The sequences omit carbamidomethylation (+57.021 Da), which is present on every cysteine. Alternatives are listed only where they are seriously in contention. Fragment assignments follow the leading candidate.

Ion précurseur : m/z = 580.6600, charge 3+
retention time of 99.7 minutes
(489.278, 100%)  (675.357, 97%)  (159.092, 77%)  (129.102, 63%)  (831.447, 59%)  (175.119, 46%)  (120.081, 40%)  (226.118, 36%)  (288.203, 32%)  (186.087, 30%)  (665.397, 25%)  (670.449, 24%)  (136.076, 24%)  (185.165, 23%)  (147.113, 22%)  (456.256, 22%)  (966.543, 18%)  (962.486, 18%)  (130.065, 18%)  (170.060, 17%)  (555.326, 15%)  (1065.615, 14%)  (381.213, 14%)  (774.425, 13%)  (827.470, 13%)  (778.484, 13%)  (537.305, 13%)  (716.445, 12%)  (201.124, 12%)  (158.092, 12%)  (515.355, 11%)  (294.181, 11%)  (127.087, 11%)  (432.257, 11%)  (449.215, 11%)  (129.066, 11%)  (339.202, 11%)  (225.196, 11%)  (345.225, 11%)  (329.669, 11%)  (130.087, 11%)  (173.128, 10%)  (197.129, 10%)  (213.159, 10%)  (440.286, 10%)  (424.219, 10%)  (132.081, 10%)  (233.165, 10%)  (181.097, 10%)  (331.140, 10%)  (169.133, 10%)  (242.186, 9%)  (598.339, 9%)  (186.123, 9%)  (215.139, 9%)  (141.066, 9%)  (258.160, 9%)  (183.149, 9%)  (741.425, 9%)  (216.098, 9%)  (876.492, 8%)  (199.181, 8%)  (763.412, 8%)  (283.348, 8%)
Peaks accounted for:
- 175.12: y1
- 345.23: y3
- 432.26: y4
- 489.28: y5
- 675.36: y6
- 774.43: y7
- 831.45: y8
- 962.49: y9
- 242.19: b2
- 440.29: b4
- 665.40: b6
- 778.48: b7
- 966.54: b9
- 1065.62: b10
- 158.09: y1-NH3
- 329.67: y6-NH3 2+
- 216.10: internal-GSA
- 226.12: internal-PQ
- 331.14: internal-WGS
- 339.20: internal-PQL
- 424.22: internal-PTPQ
- 537.31: internal-PTPQL
- 159.09: imm(W)
What it could be:
- KLPTPQLMGVWGSAVR | 0.99
Mods: none; Calculated monoisotopic mass: 1738.9552 Da; Mass error: +1.7 ppm; Bond coverage: 11 of 15; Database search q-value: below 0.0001; Order taken from the database: K1-L2, P3-T4, P5-Q6, A14-V15

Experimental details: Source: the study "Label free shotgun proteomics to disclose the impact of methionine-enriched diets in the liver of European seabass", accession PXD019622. Origin (species): Dicentrarchus labrax. Recorded for this sample: material: liver; time: 85 days of feeding. Enzyme used for proteolysis: trypsin. Data were collected on Q Exactive.